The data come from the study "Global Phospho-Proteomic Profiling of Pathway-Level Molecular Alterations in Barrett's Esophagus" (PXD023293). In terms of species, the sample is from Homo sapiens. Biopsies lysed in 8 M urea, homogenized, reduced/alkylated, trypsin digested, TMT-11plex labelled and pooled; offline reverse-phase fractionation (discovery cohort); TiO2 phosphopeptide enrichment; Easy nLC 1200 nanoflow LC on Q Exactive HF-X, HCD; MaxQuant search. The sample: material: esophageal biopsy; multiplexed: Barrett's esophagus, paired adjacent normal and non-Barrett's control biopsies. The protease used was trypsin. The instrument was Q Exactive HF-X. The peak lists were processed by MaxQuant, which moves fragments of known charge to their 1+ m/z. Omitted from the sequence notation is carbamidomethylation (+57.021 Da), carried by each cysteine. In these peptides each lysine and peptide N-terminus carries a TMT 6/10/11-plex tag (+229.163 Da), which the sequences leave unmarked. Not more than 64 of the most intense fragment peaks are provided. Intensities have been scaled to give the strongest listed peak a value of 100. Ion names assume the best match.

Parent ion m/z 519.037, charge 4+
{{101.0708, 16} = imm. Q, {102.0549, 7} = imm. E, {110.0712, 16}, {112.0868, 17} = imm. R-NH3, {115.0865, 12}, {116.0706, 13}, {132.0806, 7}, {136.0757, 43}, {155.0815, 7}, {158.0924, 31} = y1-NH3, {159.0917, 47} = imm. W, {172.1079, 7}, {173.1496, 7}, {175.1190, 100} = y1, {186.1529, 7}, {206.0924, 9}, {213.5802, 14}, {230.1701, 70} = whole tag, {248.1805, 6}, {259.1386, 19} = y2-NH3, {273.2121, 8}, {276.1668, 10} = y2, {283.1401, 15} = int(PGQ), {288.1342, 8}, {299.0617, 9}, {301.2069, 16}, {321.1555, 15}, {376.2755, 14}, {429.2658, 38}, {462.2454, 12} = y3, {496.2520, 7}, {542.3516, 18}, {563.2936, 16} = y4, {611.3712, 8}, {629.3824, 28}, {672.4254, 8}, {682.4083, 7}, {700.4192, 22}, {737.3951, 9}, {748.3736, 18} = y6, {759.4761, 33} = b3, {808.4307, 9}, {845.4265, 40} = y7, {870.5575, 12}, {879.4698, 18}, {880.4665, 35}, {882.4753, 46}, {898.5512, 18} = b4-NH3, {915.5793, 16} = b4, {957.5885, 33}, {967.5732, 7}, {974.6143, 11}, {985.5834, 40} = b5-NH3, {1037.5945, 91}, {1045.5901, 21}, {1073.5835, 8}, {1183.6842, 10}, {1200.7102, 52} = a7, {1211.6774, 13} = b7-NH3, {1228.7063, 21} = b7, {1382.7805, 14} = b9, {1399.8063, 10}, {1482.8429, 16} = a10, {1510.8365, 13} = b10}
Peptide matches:
  KGDRSPEPGQTWTR (confidence 0.99)
Elemental formula: C84[13C]8H147N25[15N]2O27
Monoisotopic mass: 2072.1169 Da
From protein: Neuroblast differentiation-associated protein AHNAK (AHNAK, Q09666)
Organism: Homo sapiens